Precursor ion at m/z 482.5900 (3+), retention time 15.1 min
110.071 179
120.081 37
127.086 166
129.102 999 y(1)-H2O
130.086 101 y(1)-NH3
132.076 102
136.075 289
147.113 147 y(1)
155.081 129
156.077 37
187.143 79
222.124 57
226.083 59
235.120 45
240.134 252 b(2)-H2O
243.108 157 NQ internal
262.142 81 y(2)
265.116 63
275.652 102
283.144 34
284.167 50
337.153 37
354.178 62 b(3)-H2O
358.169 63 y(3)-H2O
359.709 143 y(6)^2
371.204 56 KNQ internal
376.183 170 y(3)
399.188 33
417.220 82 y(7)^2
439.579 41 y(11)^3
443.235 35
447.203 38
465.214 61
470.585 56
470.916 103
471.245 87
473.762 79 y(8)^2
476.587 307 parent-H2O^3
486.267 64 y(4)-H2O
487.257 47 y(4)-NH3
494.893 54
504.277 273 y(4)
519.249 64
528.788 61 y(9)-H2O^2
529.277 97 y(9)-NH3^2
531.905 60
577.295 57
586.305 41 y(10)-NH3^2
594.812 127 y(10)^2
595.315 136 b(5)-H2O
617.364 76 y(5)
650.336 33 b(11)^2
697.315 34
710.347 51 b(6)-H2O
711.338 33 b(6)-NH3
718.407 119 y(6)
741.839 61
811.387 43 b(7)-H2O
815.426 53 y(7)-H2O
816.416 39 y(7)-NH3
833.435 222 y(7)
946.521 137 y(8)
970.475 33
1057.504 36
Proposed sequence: EKNQIDTIKNDK
Match probability: 0.99
Next best: -
Calculated monoisotopic mass: 1444.7522 Da
Mass error: -2.8 ppm
Matched intensity: 66%
Bonds covered: 10 of 11
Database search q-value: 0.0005
Protein match: LINE-1 retrotransposable element ORF2 protein (O00370)
Residues: 386-397
Protein's organism: Homo sapiens

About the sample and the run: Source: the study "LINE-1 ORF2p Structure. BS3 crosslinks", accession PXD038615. The sample was sourced from Homo sapiens. Recombinant full-length ORF2p (expressed in Sf9 insect cells) cross-linked with BS3, digested, analysed by LC-MS/MS on an Orbitrap Exploris 480 for cross-link identification. Sample conditions: material: purified full-length ORF2p protein; treatment: BS3 cross-linker. The peptides result from digestion with trypsin. Instrument and fragmentation method: Orbitrap Exploris 480, HCD.